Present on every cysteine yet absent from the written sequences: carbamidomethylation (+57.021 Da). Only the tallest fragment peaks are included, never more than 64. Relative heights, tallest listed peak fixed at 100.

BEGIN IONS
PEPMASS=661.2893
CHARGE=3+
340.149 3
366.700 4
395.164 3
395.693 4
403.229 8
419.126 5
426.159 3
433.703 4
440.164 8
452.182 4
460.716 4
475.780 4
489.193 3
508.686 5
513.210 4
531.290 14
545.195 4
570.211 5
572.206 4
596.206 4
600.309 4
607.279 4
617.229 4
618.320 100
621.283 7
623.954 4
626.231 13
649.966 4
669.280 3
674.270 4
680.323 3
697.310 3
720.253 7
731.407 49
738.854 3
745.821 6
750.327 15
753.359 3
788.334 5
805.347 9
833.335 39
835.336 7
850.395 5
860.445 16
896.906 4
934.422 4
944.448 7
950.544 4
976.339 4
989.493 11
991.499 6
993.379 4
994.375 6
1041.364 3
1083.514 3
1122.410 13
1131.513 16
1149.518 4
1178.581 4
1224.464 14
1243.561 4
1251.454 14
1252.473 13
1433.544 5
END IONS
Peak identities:
y3 +EVR	403.229
y4 +Q	531.290
y5 +S	618.320
y6 +I	731.407
y7 +E	860.445
y8 +E	989.493
y9 +C	1149.518
y16++	934.422
b7	720.253
b8 +L	833.335
b9 +C	993.379
b10 +E	1122.410
b11 +E	1251.454
b11++	626.231
y5-H2O	600.309
y9-H2O	1131.513
y12-NH3++	680.323
b9-NH3	976.339
b11-H2O++	617.229
b13-H2O	1433.544
a8	805.347
int(CEE)	419.126
Likeliest peptide: NPCHN(-17.03)GGLCEEISQEVR - toss-up / N(-17.03)PCHNGGLCEEISQEVR - long shot
Positional isomers that this scan does not fully resolve.

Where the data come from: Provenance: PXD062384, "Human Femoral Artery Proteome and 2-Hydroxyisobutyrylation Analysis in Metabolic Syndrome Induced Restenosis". The sample derives from Homo sapiens. Cleavage enzyme: trypsin. Analysis was carried out on timsTOF Pro. Note that fragments of known charge are reported as if singly charged.